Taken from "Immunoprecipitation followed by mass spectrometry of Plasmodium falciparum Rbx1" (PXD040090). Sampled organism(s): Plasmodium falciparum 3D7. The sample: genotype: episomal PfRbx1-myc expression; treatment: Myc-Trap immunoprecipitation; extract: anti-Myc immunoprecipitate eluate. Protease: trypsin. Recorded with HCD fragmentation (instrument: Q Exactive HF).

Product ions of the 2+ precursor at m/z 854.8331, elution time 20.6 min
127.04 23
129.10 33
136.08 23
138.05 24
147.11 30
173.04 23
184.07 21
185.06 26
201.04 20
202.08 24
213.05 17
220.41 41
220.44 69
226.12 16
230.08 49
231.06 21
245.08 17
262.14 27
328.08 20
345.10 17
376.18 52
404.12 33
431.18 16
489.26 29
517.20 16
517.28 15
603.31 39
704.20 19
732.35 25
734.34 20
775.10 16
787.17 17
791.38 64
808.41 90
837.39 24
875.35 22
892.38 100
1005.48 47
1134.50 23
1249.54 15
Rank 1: NDDDDEIC[+57.0215]ENLNDK (0.99)
PTMs: carbamidomethylation on C8
Calculated monoisotopic mass: 1707.6530 Da
Precursor mass error: -0.8 ppm
Protein: CID domain-containing protein (PF3D7_0215500, O96234)
Residues: 148-161
Organism: Plasmodium falciparum
Precursor neutral mass: 1707.652 Da
Order not shown by the fragments: N1-D2
Assigned peaks:
127.04 23 unknown
129.10 33 y1-18
136.08 23 unknown
138.05 24 unknown
147.11 30 y1
173.04 23 unknown
184.07 21 unknown
185.06 26 unknown
201.04 20 unknown
202.08 24 a2
213.05 17 b2-17
220.41 41 unknown
220.44 69 unknown
226.12 16 unknown
230.08 49 b2
231.06 21 internal-DD
245.08 17 internal-DE
262.14 27 y2
328.08 20 b3-17
345.10 17 b3
376.18 52 y3
404.12 33 internal-C[+57.0215]EN
431.18 16 unknown
489.26 29 y4
517.20 16 unknown
517.28 15 unknown
603.31 39 y5
704.20 19 b6
732.35 25 y6
734.34 20 unknown
775.10 16 unknown
787.17 17 unknown
791.38 64 unknown
808.41 90 unknown
837.39 24 unknown
875.35 22 y7-17
892.38 100 y7
1005.48 47 y8
1134.50 23 y9
1249.54 15 y10